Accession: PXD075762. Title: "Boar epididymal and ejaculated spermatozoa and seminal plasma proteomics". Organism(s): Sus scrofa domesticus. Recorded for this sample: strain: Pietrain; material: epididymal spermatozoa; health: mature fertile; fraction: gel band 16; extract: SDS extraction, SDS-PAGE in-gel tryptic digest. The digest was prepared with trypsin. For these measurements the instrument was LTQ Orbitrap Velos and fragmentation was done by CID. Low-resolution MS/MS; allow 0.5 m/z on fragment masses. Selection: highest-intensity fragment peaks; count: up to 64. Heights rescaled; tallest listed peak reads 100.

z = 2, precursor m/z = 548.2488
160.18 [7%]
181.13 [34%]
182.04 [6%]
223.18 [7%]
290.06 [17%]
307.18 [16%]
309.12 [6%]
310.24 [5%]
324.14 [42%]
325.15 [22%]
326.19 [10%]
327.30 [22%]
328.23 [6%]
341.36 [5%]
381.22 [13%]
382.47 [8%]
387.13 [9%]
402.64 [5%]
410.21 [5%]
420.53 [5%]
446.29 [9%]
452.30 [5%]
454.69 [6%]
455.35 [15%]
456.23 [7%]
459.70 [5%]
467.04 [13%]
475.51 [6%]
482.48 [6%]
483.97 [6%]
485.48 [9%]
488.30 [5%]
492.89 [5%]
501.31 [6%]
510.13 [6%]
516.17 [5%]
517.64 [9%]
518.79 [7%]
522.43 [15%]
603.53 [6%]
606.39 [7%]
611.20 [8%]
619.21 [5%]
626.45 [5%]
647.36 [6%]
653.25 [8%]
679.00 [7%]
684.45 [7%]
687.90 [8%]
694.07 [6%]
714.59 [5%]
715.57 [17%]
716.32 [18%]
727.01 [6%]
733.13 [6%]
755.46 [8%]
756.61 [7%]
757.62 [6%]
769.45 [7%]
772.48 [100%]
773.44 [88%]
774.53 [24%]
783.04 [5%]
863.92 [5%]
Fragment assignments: [(772.48, "y(7)"), (324.14, "b(2)"), (327.30, "y(3)"), (715.57, "y(6)"), (307.18, "b(2)-17"), (455.35, "y(4)"), (467.04, "y(8)^2+"), (381.22, "b(3)"), (755.46, "y(7)-17"), (769.45, "b(6)")]
ID: YC(cam)GPYKPPN
Conf.: 99%
Could also be: none found
Modifications: carbamidomethylation on C2
Molecular formula: C50H70N12O14S
Precursor error: -2.3 ppm
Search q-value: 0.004
Peptide ends: one end was not made by the enzyme
Residues whose order the peaks leave open: P4-Y5, P7-N9